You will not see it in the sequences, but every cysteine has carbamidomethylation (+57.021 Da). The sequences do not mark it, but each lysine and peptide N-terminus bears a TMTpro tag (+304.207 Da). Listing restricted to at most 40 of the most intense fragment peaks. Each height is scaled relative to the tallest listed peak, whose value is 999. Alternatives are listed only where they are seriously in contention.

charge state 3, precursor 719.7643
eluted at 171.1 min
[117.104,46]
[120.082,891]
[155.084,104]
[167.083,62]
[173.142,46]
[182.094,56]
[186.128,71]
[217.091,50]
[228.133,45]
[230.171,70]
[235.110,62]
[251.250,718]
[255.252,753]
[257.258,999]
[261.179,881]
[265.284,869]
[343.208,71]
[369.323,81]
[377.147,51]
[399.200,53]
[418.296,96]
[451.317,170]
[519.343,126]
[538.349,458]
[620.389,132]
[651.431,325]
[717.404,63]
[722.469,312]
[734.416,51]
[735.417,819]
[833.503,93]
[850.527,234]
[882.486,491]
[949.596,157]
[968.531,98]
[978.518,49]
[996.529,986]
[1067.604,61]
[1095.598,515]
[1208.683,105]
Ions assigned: 120.082 immonium F; 228.133 int(VQ); 418.296 b1; 451.317 y1; 519.343 b2; 538.349 y2; 620.389 b3; 651.431 y3; 717.404 b4-18; 722.469 y4; 735.417 b4; 833.503 y5-17; 850.527 y5; 882.486 b5; 949.596 y6; 968.531 a6; 978.518 b6-18; 996.529 b6; 1067.604 a7; 1095.598 b7; 1208.683 b8
Candidates:
* LTTDFNVIVQALSK, high
Elemental formula: C86[13C]14H167N19[15N]4O28
Protein: Lupus La protein homolog (Ssb, G3GU92)
Residues: 61-74
Observed mass: 2156.271 Da
Residues whose order the peaks leave open: none

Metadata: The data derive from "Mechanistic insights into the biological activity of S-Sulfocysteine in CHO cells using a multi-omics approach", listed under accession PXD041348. Origin (species): Cricetulus griseus. The sample: run type: fraction series; strain: CHO-K1 GS; material: cells; extract: tryptic peptides, high pH reversed-phase fraction; fraction: fraction 4. The protein sample was treated with trypsin for digestion. Mass spectrometer used: timsTOF Pro.